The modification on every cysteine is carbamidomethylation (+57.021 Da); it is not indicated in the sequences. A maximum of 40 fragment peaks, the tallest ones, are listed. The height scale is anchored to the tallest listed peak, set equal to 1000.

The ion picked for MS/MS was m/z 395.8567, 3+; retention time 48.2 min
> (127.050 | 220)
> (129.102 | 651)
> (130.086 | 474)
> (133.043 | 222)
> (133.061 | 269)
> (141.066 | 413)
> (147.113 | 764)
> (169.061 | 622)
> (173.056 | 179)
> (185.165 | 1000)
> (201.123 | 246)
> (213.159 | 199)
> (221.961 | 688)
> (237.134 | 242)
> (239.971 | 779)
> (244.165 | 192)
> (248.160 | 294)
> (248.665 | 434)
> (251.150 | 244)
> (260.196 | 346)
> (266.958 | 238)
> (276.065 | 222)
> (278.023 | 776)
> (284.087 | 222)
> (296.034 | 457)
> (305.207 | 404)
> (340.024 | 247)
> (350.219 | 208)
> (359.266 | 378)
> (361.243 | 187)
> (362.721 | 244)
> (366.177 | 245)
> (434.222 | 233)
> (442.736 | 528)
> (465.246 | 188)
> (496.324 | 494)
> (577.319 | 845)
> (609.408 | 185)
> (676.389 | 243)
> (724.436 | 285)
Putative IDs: {"EGDCDIHVLK": 0.99}
Bond coverage: 7 of 9
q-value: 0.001
Protein match: Alpha-2-HS-glycoprotein (AHSG, P12763)
Protein positions: 111-120
Taxon: Bos taurus
Cleavage: one end was not made by the enzyme
Order not shown by the fragments: E1-D3
Fragment ions: 147.113 -> y1 | 260.196 -> y2 | 359.266 -> y3 | 496.324 -> y4 | 248.665 -> y4 2+ | 609.408 -> y5 | 305.207 -> y5 2+ | 724.436 -> y6 | 362.721 -> y6 2+ | 442.736 -> y7 2+ | 129.102 -> y1-H2O | 130.086 -> y1-NH3 | 434.222 -> y7-NH3 2+ | 169.061 -> b2-H2O | 284.087 -> b3-H2O | 350.219 -> internal-IHV | 366.177 -> internal-DIH | 465.246 -> internal-DIHV | 133.043 -> immonium C(cam)

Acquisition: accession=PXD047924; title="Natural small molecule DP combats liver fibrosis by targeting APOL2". The origin of the sample is Homo sapiens. Conditions of this sample: strain: LX-2; material: hepatic stellate cells (live-cell labeling); comparison: 10 µM DP-PT probe versus no-probe control. Proteolysis: trypsin. Fragmentation by HCD; spectra measured on Q Exactive.